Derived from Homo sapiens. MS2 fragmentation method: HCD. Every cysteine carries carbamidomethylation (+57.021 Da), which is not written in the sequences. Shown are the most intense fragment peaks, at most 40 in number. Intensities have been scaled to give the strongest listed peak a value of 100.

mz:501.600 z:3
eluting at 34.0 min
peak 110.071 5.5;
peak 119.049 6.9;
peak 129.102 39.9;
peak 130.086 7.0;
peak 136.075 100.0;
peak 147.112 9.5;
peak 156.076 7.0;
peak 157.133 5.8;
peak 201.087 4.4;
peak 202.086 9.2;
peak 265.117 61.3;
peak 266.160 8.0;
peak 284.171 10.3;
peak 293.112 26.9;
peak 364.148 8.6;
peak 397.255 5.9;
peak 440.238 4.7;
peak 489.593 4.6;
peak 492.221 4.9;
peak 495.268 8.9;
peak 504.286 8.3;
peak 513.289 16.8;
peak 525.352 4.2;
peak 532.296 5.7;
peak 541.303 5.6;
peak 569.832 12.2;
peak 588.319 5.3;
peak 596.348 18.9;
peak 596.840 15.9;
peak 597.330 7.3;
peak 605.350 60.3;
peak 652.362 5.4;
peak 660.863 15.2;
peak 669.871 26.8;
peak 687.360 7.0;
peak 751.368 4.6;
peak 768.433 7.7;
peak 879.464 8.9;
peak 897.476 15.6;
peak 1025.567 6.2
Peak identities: 147.112 -> y1 +K; 284.171 -> y2 +H; 397.255 -> y3 +L; 525.352 -> y4 +K; 768.433 -> y6 +NE; 897.476 -> y7 +E; 1025.567 -> y8 +K; 513.289 -> y8 2+; 569.832 -> y9 2+ +L; 605.350 -> y10 2+ +A; 669.871 -> y11 2+ +E; 293.112 -> b2 +YE; 364.148 -> b3 +A; 129.102 -> y1-H2O; 130.086 -> y1-NH3; 266.160 -> y2-H2O; 879.464 -> y7-H2O; 440.238 -> y7-H2O 2+; 504.286 -> y8-H2O 2+; 596.348 -> y10-H2O 2+; 596.840 -> y10-NH3 2+; 660.863 -> y11-H2O 2+; 265.117 -> a2; 495.268 -> precursor-H2O 3+; 201.087 -> int. EA; 110.071 -> Imm-H; 136.075 -> Imm-Y
Candidates:
1) YEALKENEKLHK as its M+1 isotope (strong, 90%)
Molecular formula: C67H108N18O21
Precursor neutral mass: 1501.778 Da (M+1 peak)
Residues the ladder does not order: N7-E8